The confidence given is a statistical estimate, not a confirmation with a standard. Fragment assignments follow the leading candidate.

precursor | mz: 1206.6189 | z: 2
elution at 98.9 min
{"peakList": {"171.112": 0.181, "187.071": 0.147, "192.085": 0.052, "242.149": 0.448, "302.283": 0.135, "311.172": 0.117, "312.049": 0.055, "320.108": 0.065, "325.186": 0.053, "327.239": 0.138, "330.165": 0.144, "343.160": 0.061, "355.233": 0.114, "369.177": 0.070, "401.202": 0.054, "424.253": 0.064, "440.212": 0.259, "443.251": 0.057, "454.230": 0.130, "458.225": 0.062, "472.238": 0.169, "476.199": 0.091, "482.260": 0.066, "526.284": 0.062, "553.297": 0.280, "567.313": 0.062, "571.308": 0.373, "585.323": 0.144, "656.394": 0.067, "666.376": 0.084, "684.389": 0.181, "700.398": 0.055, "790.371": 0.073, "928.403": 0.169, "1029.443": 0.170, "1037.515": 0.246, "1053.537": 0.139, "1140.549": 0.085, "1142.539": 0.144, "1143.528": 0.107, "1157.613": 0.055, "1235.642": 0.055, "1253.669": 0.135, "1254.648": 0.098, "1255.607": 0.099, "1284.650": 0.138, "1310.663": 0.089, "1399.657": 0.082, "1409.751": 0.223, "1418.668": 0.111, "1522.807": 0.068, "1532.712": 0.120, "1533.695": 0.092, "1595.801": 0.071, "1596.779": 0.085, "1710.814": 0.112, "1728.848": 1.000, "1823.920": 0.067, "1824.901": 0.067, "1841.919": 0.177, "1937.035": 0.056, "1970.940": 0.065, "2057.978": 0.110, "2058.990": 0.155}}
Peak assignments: y3 320.108, y5 476.199, y9 928.403, y10 1029.443, y11 1142.539, y12 1255.607, y13 1418.668, y14 1532.712, y16 1728.848, y17 1841.919, y18 1970.940, y19 2057.978, b2 171.112, b3 242.149, b4 355.233, b6 571.308, b7 684.389, b11 1157.613, b17 1823.920, b18 1937.035, y16-H2O 1710.814, y17-NH3 1824.901, b5-H2O 424.253, b6-H2O 553.297, b7-H2O 666.376, b12-NH3 1253.669, a4 327.239, a7 656.394, internal-GE 187.071, internal-PVN 311.172, internal-LSE 330.165, internal-GVGE 343.160, internal-ALSE 401.202, internal-LSEL 443.251, internal-PVNYIL 700.398, y19 13C 2058.990
Proposed sequence: VAALSELPVNYILTHDSIGVGED
Confidence: firm
Other candidates: none close
Modified residues: none
Elemental formula: C107H170N26O37
Theoretical neutral mass: 2411.2220 Da
Precursor error: +0.5 ppm
Backbone bonds with an ion: 15 of 22
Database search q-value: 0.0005
Protein's organism: Ectocarpus siliculosus
Order taken from the database: V1-A2, P8-V9, H15-S17, G19-V20, G21-D23

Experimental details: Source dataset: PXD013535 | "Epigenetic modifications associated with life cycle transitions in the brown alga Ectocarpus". Taxon: Ectocarpus siliculosus. Conditions of this sample: strain: Ec32; material: histones from isolated nuclei; extract: acid-extracted histones, SDS-PAGE gel band, protease digest. The peptides result from digestion with trypsin. Instrument: Q Exactive HF-X (fragmentation by HCD).